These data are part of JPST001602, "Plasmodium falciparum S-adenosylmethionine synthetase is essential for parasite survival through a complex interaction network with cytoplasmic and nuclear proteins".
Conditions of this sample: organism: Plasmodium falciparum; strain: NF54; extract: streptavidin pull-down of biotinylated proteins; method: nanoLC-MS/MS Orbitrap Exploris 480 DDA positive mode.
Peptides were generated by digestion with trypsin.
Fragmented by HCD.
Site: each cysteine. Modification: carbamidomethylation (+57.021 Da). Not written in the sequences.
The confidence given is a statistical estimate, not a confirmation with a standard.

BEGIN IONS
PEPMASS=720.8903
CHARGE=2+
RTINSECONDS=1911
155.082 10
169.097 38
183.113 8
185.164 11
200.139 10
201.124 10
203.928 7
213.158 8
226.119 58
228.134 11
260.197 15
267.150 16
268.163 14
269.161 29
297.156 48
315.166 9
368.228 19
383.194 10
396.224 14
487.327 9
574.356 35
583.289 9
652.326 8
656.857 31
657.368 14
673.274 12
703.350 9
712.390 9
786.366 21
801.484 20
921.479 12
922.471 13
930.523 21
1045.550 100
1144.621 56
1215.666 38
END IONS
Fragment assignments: int GP (155.082), int PA (169.097), int IS-H2O (183.113), int NI-CO (200.139), int IS (201.124), b3 (226.119), int NI (228.134), y2 (260.197), int PAV (268.163), a4 (269.161), b4 (297.156), int NIS (315.166), a5 (368.228), int PAVD (383.194), b5 (396.224), y4 (487.327), y5 (574.356), y12++ (656.857), y7 (801.484), y8 (930.523), y9 (1045.550), y10 (1144.621), y11 (1215.666)
Hits:
1. AGPAVDENISNILK [99%]
PTMs: none
Molecular formula: C62H105N17O22
Calculated mass: 1439.7620 Da
Share of listed intensity explained: 80%
Backbone bonds with an ion: 9 of 13
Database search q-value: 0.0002
Residues whose order the peaks leave open: A1-G2, N8-I9, N11-I12, L13-K14